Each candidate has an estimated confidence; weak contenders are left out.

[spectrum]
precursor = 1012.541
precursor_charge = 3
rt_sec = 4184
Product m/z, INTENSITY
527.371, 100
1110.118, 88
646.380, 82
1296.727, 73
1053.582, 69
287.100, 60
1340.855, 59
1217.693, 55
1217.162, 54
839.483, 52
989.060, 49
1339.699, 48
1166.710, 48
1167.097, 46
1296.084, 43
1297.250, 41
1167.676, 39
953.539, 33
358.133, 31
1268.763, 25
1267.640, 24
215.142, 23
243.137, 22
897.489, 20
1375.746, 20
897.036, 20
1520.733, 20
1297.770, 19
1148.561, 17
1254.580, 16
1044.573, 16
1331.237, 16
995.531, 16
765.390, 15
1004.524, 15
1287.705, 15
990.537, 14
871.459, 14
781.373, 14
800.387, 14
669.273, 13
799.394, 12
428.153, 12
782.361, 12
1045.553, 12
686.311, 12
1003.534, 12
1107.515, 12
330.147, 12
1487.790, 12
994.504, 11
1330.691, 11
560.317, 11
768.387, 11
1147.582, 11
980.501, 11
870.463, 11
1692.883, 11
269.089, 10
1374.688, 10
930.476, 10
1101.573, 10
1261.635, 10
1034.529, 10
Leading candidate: DGNASGTTLLEALDC(cam)ILPPTRPTDK(me)PLR
Match probability: 35%
Peaks accounted for: b3-H2O at 269.09, b3 at 287.10, b4 at 358.13, y4 at 527.37, y11(2+) at 646.38, y14(2+) at 839.48, y16(2+) at 953.54, y17(2+) at 989.06, y18-H2O(2+) at 1044.57, y18(2+) at 1053.58, y19(2+) at 1110.12, y21(2+) at 1217.16, y23-NH3(2+) at 1287.71, y24-NH3(2+) at 1331.24, b26(2+) at 1374.69

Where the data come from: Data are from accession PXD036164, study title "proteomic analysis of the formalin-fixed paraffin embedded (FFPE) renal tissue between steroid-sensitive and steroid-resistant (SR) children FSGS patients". The sample comes from Homo sapiens. Conditions of this sample: material: kidney biopsy, formalin-fixed paraffin-embedded; clinical group: focal segmental glomerulosclerosis (children). Cleavage enzyme: trypsin. MS instrument: Q Exactive HF | fragmentation: HCD.